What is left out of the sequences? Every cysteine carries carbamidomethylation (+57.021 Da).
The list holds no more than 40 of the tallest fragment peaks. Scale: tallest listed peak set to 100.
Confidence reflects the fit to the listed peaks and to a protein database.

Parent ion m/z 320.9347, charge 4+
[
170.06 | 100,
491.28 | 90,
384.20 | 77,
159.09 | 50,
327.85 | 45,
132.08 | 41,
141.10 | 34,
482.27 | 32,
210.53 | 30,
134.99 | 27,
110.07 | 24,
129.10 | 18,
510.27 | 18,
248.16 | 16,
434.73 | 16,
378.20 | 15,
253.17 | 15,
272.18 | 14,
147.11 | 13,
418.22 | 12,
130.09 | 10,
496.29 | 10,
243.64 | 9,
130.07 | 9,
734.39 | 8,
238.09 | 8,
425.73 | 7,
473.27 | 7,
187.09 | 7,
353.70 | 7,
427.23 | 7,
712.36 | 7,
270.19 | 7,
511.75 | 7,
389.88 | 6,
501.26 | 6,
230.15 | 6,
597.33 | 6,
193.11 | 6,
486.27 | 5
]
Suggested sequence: LWLRPETHTK [firm]
Modifications: none
Bonds covered: 8 of 9
Source protein: Zinc finger protein 24 (ZNF24, P17028)
Protein positions: 79-88
Observed mass: 1279.710 Da
Annotated peaks: 147.11 = y1, 248.16 = y2, 193.11 = y3^2+, 486.27 = y4, 243.64 = y4^2+, 712.36 = y6, 434.73 = y7^2+, 491.28 = y8^2+, 327.85 = y8^3+, 389.88 = y9^3+, 129.10 = y1-18, 130.09 = y1-17, 230.15 = y2-18, 425.73 = y7-18^2+, 482.27 = y8-18^2+, 272.18 = a2, 270.19 = internal LR, 496.29 = internal LRPE, 110.07 = Imm-H, 159.09 = Imm-W

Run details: The sample under study is from Homo sapiens. The sample: strain: U2OS; material: cells; extract: SUMO-modified peptides enriched; method: Q Exactive HF, fractionated; fraction: fraction 5. The enzyme used for digestion was trypsin. Fragmentation method: HCD.